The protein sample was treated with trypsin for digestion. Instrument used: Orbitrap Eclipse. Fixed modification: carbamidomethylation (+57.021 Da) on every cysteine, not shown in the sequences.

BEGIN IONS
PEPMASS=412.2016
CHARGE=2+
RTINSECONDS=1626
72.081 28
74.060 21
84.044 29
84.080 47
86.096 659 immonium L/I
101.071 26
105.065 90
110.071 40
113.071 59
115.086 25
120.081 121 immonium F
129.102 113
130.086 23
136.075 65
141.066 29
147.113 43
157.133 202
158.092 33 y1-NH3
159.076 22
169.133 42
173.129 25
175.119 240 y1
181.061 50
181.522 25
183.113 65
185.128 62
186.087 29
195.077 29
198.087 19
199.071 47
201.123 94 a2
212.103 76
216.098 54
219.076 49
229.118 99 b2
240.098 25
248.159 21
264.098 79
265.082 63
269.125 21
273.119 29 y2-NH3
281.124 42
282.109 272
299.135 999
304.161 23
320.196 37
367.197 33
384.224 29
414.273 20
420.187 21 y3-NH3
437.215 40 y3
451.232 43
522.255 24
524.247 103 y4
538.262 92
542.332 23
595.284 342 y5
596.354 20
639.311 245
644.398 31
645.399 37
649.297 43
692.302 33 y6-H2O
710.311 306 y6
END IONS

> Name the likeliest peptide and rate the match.
LDASFDR
Confidence: 0.99

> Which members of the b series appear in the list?
b2.